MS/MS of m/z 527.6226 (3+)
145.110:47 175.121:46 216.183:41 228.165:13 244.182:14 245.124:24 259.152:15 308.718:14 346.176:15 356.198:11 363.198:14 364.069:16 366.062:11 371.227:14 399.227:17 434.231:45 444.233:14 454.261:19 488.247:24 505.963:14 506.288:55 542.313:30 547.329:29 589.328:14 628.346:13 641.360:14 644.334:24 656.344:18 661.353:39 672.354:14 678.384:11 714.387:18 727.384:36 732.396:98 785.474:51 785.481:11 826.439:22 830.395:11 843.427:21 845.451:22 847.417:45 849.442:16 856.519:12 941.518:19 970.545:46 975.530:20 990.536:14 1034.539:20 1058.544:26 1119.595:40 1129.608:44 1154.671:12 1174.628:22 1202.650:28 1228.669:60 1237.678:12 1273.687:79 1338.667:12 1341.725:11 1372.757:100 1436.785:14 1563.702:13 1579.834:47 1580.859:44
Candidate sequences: {"[iTRAQ4plex]-VAM[Oxidation]K[iTRAQ4plex]DANLATSR": "very strong, 99%"}
Modifications: an iTRAQ 4-plex tag on the N-terminus, oxidation on M3 and an iTRAQ 4-plex tag on K4
Error: -8.6 ppm
Cleavages seen: 9 of 11
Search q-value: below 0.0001
Protein match: Chaperone protein DnaK (dnaK, B5ENA3)
Protein positions: 322-333
Order not shown by the fragments: A2-M3, T10-S11
Annotated peaks:
145.110 47 whole tag
175.121 46 y_1+
216.183 41 a_1+
228.165 13 unknown
244.182 14 b_1+
245.124 24 y_2-NH3+
259.152 15 unknown
308.718 14 unknown
346.176 15 y_3-NH3+
356.198 11 unknown
363.198 14 y_3+
364.069 16 unknown
366.062 11 unknown
371.227 14 unknown
399.227 17 unknown
434.231 45 y_4+
444.233 14 b_3-H2O+
454.261 19 unknown
488.247 24 unknown
505.963 14 unknown
506.288 55 precursor-CH4SO+++
542.313 30 unknown
547.329 29 y_5+
589.328 14 unknown
628.346 13 unknown
641.360 14 unknown
644.334 24 y_6-NH3+
656.344 18 unknown
661.353 39 y_6+
672.354 14 unknown
678.384 11 unknown
714.387 18 y_7-H2O+
727.384 36 unknown
732.396 98 y_7+
785.474 51 b_5-CH4SO+
785.481 11 unknown
826.439 22 unknown
830.395 11 y_8-NH3+
843.427 21 unknown
845.451 22 unknown
847.417 45 y_8+
849.442 16 unknown
856.519 12 unknown
941.518 19 unknown
970.545 46 b_7-CH4SO+
975.530 20 unknown
990.536 14 unknown
1034.539 20 b_7+
1058.544 26 unknown
1119.595 40 y_9+
1129.608 44 b_8-H2O+
1154.671 12 b_9-CH4SO+
1174.628 22 unknown
1202.650 28 y_10-CH4SO+
1228.669 60 unknown
1237.678 12 unknown
1273.687 79 y_11-CH4SO+
1338.667 12 unknown
1341.725 11 unknown
1372.757 100 unknown
1436.785 14 unknown
1563.702 13 unknown
1579.834 47 unknown
1580.859 44 precursor+

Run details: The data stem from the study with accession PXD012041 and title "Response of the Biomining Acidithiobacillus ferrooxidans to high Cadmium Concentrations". The sample was obtained from Acidithiobacillus ferrooxidans ATCC 53993. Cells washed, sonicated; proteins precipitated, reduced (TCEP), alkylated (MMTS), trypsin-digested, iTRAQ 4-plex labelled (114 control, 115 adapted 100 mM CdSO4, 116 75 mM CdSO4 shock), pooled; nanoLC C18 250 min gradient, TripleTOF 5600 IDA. Recorded for this sample: strain: ATCC 53993; material: cells; itraq mix: control (114), adapted to 100 mM CdSO4 (115), 60 min shock in 75 mM CdSO4 (116). Digested with trypsin. The data come from TripleTOF 5600.